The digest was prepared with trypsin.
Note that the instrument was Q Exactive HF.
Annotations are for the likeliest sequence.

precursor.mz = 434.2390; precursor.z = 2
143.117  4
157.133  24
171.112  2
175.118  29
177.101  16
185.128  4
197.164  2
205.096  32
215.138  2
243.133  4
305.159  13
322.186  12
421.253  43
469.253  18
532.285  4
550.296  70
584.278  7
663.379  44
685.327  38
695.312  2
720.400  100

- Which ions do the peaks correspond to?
  143.117 [int(GL-CO)]; 171.112 [int(GL)]; 175.118 [y1]; 177.101 [a2]; 205.096 [b2]; 215.138 [int(LE-CO)]; 243.133 [int(LE)]; 305.159 [y2-NH3]; 322.186 [y2]; 421.253 [y3]; 532.285 [y4-H2O]; 550.296 [y4]; 663.379 [y5]; 720.400 [y6]

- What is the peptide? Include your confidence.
  FGLEVFR
How sure: 99%

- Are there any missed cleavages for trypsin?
  No.

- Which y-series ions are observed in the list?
  y1, y2, y3, y4, y5 and y6.

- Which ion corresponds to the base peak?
  m/z 720.400 is identified as y6, representing the last 6 residues (GLEVFR), charge 1+.

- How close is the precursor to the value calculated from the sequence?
  Computed m/z 434.2398, giving -1.8 ppm error.